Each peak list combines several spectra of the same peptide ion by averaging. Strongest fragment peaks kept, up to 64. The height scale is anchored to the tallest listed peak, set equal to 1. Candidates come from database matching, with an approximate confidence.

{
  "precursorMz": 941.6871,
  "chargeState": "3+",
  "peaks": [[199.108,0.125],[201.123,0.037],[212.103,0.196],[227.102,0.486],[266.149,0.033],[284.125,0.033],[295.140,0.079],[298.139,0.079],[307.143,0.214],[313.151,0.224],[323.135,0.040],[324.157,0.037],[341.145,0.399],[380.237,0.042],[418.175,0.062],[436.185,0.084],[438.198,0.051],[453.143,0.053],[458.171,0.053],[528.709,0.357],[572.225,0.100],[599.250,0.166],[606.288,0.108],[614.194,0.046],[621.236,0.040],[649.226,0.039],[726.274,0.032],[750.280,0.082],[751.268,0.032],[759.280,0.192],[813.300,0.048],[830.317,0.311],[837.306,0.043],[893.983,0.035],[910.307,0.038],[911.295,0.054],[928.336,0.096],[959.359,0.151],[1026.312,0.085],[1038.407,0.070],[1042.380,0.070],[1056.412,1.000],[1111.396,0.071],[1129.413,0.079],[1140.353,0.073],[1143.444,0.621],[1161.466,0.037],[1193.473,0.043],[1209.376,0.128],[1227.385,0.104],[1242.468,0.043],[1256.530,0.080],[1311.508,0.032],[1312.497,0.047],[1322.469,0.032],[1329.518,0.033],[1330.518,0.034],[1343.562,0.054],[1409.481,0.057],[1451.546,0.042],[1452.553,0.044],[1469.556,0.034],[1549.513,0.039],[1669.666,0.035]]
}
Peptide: GGPEPPASS[Phospho]EM[Oxidation]DDNSLSPEAC[Carbamidomethyl]YEC[Carbamidomethyl]K, 50% or GGPEPPAS[Phospho]SEM[Oxidation]DDNSLSPEAC[Carbamidomethyl]YEC[Carbamidomethyl]K, 40% or GGPEPPASSEM[Oxidation]DDNS[Phospho]LSPEAC[Carbamidomethyl]YEC[Carbamidomethyl]K, 5%
The peaks do not settle the modification site.
Protein: Fibrillin-1 (Fbn1, Q61554); Protein positions: 2697-2721
Matched peaks for the first candidate: {"199.108": "int PE-28", "201.123": "int SL", "212.103": "b3", "227.102": "int PE", "266.149": "int PPA", "284.125": "int GPE", "298.139": "int PEA", "307.143": "y2", "313.151": "a4", "323.135": "b4-18", "324.157": "int PEP", "341.145": "b4", "418.175": "y3-18", "436.185": "y3", "438.198": "b5", "453.143": "int C[Carbamidomethyl]YE", "458.171": "int PEAC[Carbamidomethyl]", "528.709": "y8^2", "572.225": "y9^2", "599.250": "y4", "606.288": "b7", "621.236": "int PEAC[Carbamidomethyl]Y", "649.226": "int PPASS[Phospho]E", "750.280": "int PEAC[Carbamidomethyl]YE", "759.280": "y5", "830.317": "y6", "959.359": "y7", "1056.412": "y8", "1143.444": "y9", "1256.530": "y10", "1343.562": "y11", "1469.556": "b15-98", "1549.513": "b15-18", "1669.666": "b17-98"}

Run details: The sample derives from Mus musculus. Peptide fragmentation: HCD.